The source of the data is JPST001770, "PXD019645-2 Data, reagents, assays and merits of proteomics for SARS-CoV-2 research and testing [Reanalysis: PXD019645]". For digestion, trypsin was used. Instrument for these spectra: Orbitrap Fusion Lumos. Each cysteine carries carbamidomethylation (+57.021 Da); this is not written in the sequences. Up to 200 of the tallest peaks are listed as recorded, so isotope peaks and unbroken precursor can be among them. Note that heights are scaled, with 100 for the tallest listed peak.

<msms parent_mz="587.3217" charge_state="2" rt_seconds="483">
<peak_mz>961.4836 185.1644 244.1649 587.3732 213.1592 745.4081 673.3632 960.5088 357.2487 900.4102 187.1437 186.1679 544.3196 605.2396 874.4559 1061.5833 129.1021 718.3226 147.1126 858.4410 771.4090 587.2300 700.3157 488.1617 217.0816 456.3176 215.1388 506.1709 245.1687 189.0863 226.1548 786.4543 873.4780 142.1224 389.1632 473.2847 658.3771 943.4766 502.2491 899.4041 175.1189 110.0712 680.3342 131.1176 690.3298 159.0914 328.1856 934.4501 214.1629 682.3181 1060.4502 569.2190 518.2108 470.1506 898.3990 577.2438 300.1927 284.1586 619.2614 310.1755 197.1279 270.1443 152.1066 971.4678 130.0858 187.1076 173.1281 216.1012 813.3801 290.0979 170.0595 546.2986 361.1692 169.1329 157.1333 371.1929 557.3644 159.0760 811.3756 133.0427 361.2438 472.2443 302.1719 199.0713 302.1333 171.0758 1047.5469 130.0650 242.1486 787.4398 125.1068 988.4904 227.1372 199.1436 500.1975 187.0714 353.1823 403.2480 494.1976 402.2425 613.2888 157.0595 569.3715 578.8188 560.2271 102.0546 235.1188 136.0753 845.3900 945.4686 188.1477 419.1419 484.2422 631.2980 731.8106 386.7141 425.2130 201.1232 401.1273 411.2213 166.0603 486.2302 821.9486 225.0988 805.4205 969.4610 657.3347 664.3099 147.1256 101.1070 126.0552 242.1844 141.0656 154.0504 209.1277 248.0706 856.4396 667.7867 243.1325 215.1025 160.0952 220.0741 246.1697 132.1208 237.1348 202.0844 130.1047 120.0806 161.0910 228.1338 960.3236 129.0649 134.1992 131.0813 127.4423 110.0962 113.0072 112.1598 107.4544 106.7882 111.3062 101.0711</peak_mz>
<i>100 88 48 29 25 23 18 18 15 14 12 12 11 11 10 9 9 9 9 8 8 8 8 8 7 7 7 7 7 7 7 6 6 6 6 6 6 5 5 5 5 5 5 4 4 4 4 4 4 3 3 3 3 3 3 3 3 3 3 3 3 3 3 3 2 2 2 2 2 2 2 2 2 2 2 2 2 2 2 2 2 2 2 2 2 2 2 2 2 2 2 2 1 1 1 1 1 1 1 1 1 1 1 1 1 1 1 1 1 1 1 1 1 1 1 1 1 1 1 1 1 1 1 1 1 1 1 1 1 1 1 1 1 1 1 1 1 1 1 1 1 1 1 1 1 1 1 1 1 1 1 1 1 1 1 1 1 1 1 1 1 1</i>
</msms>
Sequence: LVSESSDVLPK
Confidence: 99%
Molecular formula: C51H88N12O19
Error: -0.0 ppm
Peak identities: y1 147.11, y2 244.16, y3 357.25, y4 456.32, y6 658.38, y7 745.41, y8 874.46, y9 961.48, b2 213.16, b3 300.19, b7 718.32, y1-H2O 129.10, y1-NH3 130.09, y2-H2O 226.15, y2-NH3 227.14, y8-H2O 856.44, y9-H2O 943.48, y9-H2O++ 472.24, b4-H2O 411.22, b7-H2O 700.32, a2 185.16, a7 690.33, internal VS 187.11, internal SE-CO 189.09, internal SE-H2O 199.07, internal DV 215.10, internal SE 217.08, internal SSD 290.10, internal SDV 302.13, internal DVL 328.19, internal SSDV 389.16, internal ESSD 419.14, imm. K 101.11, imm. E 102.05, y1-H2O isotope 130.10, a2 isotope 186.17, b2 isotope 214.16, y2 isotope 245.17, y2 2nd isotope 246.17